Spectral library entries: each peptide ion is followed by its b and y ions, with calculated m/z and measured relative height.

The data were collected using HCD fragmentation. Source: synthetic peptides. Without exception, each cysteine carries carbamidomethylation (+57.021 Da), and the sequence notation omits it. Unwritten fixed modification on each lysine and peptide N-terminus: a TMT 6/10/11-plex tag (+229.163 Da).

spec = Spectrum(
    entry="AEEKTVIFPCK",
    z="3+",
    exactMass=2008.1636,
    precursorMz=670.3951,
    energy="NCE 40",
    Mz=np.array([301.207, 376.276, 458.779, 509.303, 536.306, 558.837, 559.292, 615.379, 633.359, 688.913, 780.428, 790.468, 817.455, 893.512, 916.550, 992.580, 1017.598, 1093.628, 1116.667, 1229.751, 1376.819]),
    relInt=np.array([13, 71, 16, 46, 23, 77, 6, 36, 100, 12, 45, 5, 7, 14, 12, 6, 11, 5, 18, 10, 6]),
    assignment=["b1", "y1", "b4++", "b5++", "y2", "b6++", "b3", "b7++", "y3", "b8++", "y4", "y9++", "b10++", "y5", "b4", "y6", "b5", "y7", "b6", "b7", "b8"]
)

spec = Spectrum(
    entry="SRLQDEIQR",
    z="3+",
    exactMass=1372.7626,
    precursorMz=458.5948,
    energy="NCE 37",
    Mz=np.array([175.119, 237.155, 303.178, 317.202, 357.727, 415.240, 416.262, 479.761, 536.303, 545.304, 586.387, 600.333, 660.331, 788.390, 829.473, 901.474, 958.516]),
    relInt=np.array([74, 11, 18, 4, 7, 86, 30, 100, 25, 51, 11, 19, 36, 17, 7, 16, 17]),
    assignment=["y1", "b2++", "y2", "b1", "b4++", "b5++", "y3", "b6++", "b7++", "y4", "b3", "b8++", "y5", "y6", "b5", "y7", "b6"]
)

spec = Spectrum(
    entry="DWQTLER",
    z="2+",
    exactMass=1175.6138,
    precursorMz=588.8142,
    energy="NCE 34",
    Mz=np.array([175.119, 304.162, 345.197, 417.246, 518.293, 531.276, 646.352, 659.335, 760.383, 832.431, 873.467, 1002.509]),
    relInt=np.array([100, 5, 52, 4, 6, 12, 6, 27, 29, 37, 13, 15]),
    assignment=["y1", "y2", "b1", "y3", "y4", "b2", "y5", "b3", "b4", "y6", "b5", "b6"]
)

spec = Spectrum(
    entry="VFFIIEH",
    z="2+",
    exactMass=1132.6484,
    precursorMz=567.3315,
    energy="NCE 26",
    Mz=np.array([156.077, 285.119, 329.239, 398.203, 476.307, 623.375, 736.460, 805.424, 849.544, 978.586]),
    relInt=np.array([61, 22, 4, 8, 4, 20, 59, 2, 58, 100]),
    assignment=["y1", "y2", "b1", "y3", "b2", "b3", "b4", "y6", "b5", "b6"]
)

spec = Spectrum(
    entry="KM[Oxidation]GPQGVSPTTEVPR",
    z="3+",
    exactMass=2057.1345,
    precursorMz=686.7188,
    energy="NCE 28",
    Mz=np.array([175.119, 272.172, 367.735, 371.240, 396.246, 400.219, 508.802, 537.312, 586.847, 601.330, 630.363, 634.336, 729.413, 799.431, 844.458, 886.463, 893.992, 985.531, 1042.553]),
    relInt=np.array([15, 22, 17, 82, 17, 10, 45, 32, 90, 13, 100, 13, 14, 62, 78, 42, 37, 10, 20]),
    assignment=["y1", "y2", "b2++", "y3", "b3++", "y7++", "b5++", "b6++", "b7++", "y5", "b8++", "y12++", "b10++", "y7", "b12++", "y8", "b13++", "y9", "y10"]
)

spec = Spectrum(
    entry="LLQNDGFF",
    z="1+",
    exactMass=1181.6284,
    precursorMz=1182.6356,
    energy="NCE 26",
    Mz=np.array([343.254, 456.338, 584.397, 599.246, 698.440, 727.305, 813.467, 840.389, 870.488, 1017.557]),
    relInt=np.array([21, 32, 34, 1, 20, 3, 100, 6, 20, 61]),
    assignment=["b1", "b2", "b3", "y5", "b4", "y6", "b5", "y7", "b6", "b7"]
)

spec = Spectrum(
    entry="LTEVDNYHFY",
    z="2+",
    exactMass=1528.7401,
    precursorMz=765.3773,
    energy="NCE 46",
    Mz=np.array([182.081, 329.150, 343.254, 444.302, 466.208, 573.345, 672.413, 787.440, 901.483, 1064.546]),
    relInt=np.array([2, 3, 27, 20, 1, 67, 20, 100, 45, 3]),
    assignment=["y1", "y2", "b1", "b2", "y3", "b3", "b4", "b5", "b6", "b7"]
)

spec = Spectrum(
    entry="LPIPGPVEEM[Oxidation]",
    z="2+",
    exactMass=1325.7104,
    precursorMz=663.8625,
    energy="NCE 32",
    Mz=np.array([166.053, 295.096, 343.254, 424.138, 440.307, 553.391, 620.260, 650.444, 677.281, 707.465, 774.334, 804.518, 903.586, 1032.629, 1161.672]),
    relInt=np.array([28, 7, 23, 3, 10, 100, 6, 1, 2, 35, 29, 2, 25, 22, 11]),
    assignment=["y1", "y2", "b1", "y3", "b2", "b3", "y5", "b4", "y6", "b5", "y7", "b6", "b7", "b8", "b9"]
)

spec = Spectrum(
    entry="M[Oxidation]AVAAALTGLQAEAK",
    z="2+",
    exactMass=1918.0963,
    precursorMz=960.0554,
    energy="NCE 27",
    Mz=np.array([376.276, 447.313, 547.311, 618.348, 689.385, 873.507, 945.557, 1046.604]),
    relInt=np.array([100, 50, 100, 50, 50, 50, 100, 100]),
    assignment=["y1", "y2", "b3", "b4", "b5", "b7", "y7", "y8"]
)

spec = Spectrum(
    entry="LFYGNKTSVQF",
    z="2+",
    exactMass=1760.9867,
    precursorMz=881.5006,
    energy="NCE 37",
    Mz=np.array([166.086, 343.254, 490.323, 591.358, 641.882, 653.386, 685.398, 710.407, 734.932, 798.961, 824.450, 938.551, 1052.594, 1109.615, 1181.708, 1272.679, 1282.756, 1369.788, 1419.747]),
    relInt=np.array([4, 85, 64, 24, 32, 30, 100, 16, 50, 49, 24, 11, 10, 29, 5, 27, 9, 10, 30]),
    assignment=["y1", "b1", "b2", "b6++", "b7++", "b3", "b8++", "b4", "b9++", "b10++", "b5", "y6", "y7", "y8", "b6", "y9", "b7", "b8", "y10"]
)

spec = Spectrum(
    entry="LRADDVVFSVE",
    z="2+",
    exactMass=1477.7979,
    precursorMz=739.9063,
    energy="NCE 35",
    Mz=np.array([148.060, 247.129, 334.161, 343.254, 400.727, 450.261, 481.229, 499.795, 573.329, 616.845, 666.380, 685.419, 800.446, 899.515, 998.583, 1145.652, 1232.684]),
    relInt=np.array([20, 20, 2, 1, 20, 100, 2, 32, 46, 83, 20, 4, 5, 19, 11, 7, 7]),
    assignment=["y1", "y2", "y3", "b1", "b5++", "b6++", "y4", "b7++", "b8++", "b9++", "b10++", "b4", "b5", "b6", "b7", "b8", "b9"]
)

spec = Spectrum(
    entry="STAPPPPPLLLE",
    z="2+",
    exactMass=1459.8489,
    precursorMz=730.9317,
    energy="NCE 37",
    Mz=np.array([148.060, 261.145, 317.202, 418.250, 489.287, 584.365, 586.340, 681.418, 683.393, 778.471, 780.445, 1087.635, 1200.719]),
    relInt=np.array([5, 8, 2, 9, 100, 1, 33, 9, 11, 4, 6, 8, 2]),
    assignment=["y1", "y2", "b1", "b2", "b3", "y5", "b4", "y6", "b5", "y7", "b6", "b9", "b10"]
)

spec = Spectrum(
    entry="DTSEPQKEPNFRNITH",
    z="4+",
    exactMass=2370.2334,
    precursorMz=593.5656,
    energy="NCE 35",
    Mz=np.array([156.077, 257.124, 345.197, 446.245, 499.762, 533.277, 570.648, 622.848, 630.004, 662.319, 668.018, 687.369, 705.713, 739.395, 742.912, 787.421, 792.917, 855.468, 887.431, 901.464, 998.517, 1127.559]),
    relInt=np.array([100, 10, 9, 5, 11, 12, 7, 8, 6, 30, 16, 20, 10, 24, 3, 2, 2, 4, 1, 1, 6, 1]),
    assignment=["y1", "y2", "b1", "b2", "y8++", "b3", "y12+++", "b7++", "b12+++", "b4", "b13+++", "b8++", "b14+++", "b15+++", "y10++", "y6", "b10++", "y12++", "b6", "y7", "y8", "y9"]
)